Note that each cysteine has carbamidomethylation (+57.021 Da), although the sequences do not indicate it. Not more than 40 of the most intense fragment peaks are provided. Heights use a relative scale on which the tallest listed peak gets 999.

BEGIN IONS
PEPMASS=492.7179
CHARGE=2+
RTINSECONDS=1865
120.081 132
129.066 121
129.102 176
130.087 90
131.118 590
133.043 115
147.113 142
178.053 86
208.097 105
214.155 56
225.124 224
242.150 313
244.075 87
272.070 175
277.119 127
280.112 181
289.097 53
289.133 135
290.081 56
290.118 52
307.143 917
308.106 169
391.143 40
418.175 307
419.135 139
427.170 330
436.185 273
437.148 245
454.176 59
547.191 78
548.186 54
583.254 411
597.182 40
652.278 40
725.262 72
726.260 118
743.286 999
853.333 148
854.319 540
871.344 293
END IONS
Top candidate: IQCFECK
Posterior probability: 0.99
PTMs: only the fixed ones | Molecular formula: C41H65N11O13S2 | Backbone bonds with an ion: 6 of 6 | Order taken from the database: none
Ion assignments: 120.081 [Imm-F], 129.102 [y1-18], 130.087 [y1-17], 133.043 [Imm-C(cam)], 147.113 [y1], 214.155 [a2], 225.124 [b2-17], 242.150 [b2], 272.070 [int EC-18], 277.119 [int FE], 280.112 [int CF-28], 289.097 [int QC], 289.133 [y2-18], 290.081 [int EC], 290.118 [y2-17], 307.143 [y2], 308.106 [int CF], 418.175 [y3-18], 419.135 [int CFE-18], 427.170 [y6-18^2], 436.185 [y3], 437.148 [int CFE], 583.254 [y4], 597.182 [int CFEC], 726.260 [y5-17], 743.286 [y5], 853.333 [y6-18], 854.319 [y6-17], 871.344 [y6]

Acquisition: Proteins were digested with trypsin. The fragmentation method was HCD, and the measurements were made on Q Exactive.